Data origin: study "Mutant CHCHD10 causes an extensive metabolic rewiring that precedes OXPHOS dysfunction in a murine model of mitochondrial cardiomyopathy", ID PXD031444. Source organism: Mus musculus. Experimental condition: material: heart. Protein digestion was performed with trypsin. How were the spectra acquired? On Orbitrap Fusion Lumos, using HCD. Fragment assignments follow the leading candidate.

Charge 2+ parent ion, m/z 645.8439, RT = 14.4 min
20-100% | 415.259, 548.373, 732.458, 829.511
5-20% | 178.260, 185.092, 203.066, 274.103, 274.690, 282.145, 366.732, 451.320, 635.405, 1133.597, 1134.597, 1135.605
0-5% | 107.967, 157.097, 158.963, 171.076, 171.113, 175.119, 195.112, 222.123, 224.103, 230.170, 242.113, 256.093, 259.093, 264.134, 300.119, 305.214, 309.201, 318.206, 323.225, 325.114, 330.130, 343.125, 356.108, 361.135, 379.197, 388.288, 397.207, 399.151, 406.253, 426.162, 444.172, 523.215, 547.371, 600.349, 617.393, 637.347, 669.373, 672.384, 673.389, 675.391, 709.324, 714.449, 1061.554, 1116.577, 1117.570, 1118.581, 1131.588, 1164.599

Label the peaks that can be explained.
451.320 = y1+, 548.373 = y2+, 635.405 = y3+, 732.458 = y4+, 829.511 = y5+, 415.259 = y5++, 203.066 = b2+, 274.103 = b3+, 361.135 = b4+, 617.393 = y3-H2O+, 714.449 = y4-H2O+, 406.253 = y5-H2O++, 256.093 = b3-H2O+, 343.125 = b4-H2O+, 444.172 = b5-H2O+, 157.097 = int. PS-CO, 185.092 = int. PS, 195.112 = int. PP, 264.134 = int. PPS-H2O, 282.145 = int. PPS, 379.197 = int. PPSP, 305.214 = intact tag

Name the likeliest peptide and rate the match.
SDASTPPSPK[TMTpro] [probable, 90%]

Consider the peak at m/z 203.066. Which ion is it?
mz=203.066; ion=b2+; description=the first 2 residues (SD), charge 1+

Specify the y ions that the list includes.
y1, y2, y3, y4 and y5.

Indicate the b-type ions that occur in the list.
b2, b3 and b4.

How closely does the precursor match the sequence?
That is an error of -4.3 ppm, since the calculated m/z is 645.8467.